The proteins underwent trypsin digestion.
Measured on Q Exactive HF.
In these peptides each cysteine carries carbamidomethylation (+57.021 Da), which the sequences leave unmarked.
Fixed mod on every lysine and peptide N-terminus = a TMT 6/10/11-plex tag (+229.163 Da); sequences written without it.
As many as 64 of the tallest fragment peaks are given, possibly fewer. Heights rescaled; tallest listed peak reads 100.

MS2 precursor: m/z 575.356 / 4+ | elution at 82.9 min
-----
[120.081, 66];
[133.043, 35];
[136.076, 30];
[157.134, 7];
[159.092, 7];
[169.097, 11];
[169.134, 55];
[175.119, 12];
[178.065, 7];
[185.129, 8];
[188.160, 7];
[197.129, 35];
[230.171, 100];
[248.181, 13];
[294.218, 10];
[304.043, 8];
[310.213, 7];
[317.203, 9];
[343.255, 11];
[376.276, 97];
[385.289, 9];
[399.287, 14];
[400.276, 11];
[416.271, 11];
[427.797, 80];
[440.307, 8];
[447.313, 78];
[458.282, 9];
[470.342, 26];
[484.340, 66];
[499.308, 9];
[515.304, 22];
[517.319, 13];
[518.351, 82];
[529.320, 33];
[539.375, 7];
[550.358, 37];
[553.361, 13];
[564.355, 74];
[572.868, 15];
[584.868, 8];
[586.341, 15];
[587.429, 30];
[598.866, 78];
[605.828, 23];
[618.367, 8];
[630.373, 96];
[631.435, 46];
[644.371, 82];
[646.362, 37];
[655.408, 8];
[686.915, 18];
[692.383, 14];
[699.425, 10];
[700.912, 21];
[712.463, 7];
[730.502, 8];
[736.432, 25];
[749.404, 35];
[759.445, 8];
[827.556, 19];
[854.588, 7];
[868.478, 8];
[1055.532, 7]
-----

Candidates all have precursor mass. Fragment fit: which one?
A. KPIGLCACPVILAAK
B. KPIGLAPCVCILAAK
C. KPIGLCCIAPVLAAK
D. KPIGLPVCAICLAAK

C, that is, KPIGLCCIAPVLAAK. Totals of matched b and y ions: 11 for A, 10 for B, 16 for C and 10 for D.

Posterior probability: 0.99
Peak identities: 376.28 (y1), 447.31 (y2), 518.35 (y3), 631.44 (y4), 730.50 (y5), 827.56 (y6), 587.43 (b1), 294.22 (b1 2+), 399.29 (b3 2+), 854.59 (b4), 427.80 (b4 2+), 484.34 (b5 2+), 564.36 (b6 2+), 644.37 (b7 2+), 700.91 (b8 2+), 736.43 (b9 2+), 157.13 (int. IA-CO), 169.10 (int. AP), 169.13 (int. PV-CO), 185.13 (int. IA), 197.13 (int. PV), 310.21 (int. PVL), 133.04 (imm. C(cam)), 230.17 (whole tag)